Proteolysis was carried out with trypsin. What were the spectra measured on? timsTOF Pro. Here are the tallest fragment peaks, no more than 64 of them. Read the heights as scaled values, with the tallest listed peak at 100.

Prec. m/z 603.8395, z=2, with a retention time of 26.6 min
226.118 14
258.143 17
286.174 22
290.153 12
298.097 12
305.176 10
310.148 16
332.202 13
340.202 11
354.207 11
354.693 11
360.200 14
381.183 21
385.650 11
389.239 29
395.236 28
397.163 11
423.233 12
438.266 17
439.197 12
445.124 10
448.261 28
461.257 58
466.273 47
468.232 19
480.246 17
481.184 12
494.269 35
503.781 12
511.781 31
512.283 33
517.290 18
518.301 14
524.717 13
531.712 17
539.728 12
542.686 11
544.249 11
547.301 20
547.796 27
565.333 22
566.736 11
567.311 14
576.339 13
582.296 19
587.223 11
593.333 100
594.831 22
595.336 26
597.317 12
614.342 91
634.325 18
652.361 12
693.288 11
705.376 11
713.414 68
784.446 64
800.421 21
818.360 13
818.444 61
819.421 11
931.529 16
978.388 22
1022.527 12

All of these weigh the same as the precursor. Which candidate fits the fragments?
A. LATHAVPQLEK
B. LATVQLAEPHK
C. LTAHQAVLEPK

Candidate A: LATHAVPQLEK. Matched ions (b and y): 15 for A, 4 for B and 5 for C.

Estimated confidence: confident
Fragment annotation: b6 = 593.33, y5 = 614.34, y6 = 713.41, y7 = 784.45, b8 = 818.44, y8++ = 461.26, b9++ = 466.27, b5 = 494.27, y9++ iso1 = 512.28, y9++ = 511.78, y3 = 389.24, a4 = 395.24, precursor-NH3++ = 595.34, b3 = 286.17, precursor-H2O++ = 594.83, b8-H2O = 800.42, int. ATHA = 381.18, y10++ = 547.30, y4 = 517.29, y2-H2O = 258.14, int. VPQL = 438.27, int. ATH = 310.15, b9 = 931.53, int. PQ = 226.12, b4 = 423.23, y5-NH3 = 597.32